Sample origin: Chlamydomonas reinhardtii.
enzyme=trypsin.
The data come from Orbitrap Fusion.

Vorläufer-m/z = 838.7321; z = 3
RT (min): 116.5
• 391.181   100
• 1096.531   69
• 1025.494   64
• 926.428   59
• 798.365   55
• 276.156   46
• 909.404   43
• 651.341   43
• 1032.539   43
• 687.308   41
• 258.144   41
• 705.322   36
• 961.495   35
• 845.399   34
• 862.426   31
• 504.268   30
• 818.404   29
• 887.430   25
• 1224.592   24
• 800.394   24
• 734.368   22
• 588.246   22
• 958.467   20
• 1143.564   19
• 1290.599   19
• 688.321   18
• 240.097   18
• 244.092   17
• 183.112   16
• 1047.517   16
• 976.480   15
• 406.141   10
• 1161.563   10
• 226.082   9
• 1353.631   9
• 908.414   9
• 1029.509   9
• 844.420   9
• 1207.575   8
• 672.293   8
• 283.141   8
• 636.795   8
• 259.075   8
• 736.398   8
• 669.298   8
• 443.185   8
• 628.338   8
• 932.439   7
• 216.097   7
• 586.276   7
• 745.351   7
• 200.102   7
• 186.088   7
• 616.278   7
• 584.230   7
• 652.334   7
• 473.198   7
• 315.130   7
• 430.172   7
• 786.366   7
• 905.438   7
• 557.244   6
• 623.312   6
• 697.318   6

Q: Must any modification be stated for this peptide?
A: Yes. What should be reported: oxidation on M5 and oxidation on M19.

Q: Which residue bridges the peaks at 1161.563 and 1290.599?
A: The distance between the peaks is 129.036, which fits the residue mass of glutamate (E), 129.043.

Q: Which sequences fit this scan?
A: AAGTM[Oxidation]TGVLSAANEQAVQM[Oxidation]FIDEK 99%

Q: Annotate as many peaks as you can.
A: int AN = 186.088; b3 = 200.102; int NE-CO = 216.097; int NE-H2O = 226.082; int NE = 244.092; y2-H2O = 258.144; y2 = 276.156; b4-H2O = 283.141; int ANE = 315.130; y3 = 391.181; b5-H2O = 430.172; int ANEQ = 443.185; y4 = 504.268; b7-H2O = 588.246; y5 = 651.341; b8-H2O = 687.308; b8 = 705.322; y6-CH4SO = 734.368; y6 = 798.365; b9-H2O = 800.394; b9 = 818.404; y7-CH4SO = 862.426; b10-H2O = 887.430; b10 = 905.438; y7-H2O = 908.414; y7-NH3 = 909.404; y7 = 926.428; b11-H2O = 958.467; y8-CH4SO = 961.495; b11 = 976.480; y8 = 1025.494; b12-H2O = 1029.509; y9-CH4SO = 1032.539; b12 = 1047.517; y9 = 1096.531; b13 = 1161.563; y10-NH3 = 1207.575; y10 = 1224.592; b14 = 1290.599; y11 = 1353.631

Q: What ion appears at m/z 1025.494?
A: The peak at m/z 1025.494 is assigned to y8, which represents the last 8 residues (VQMFIDEK), charge 1+.

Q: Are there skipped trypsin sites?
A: None present.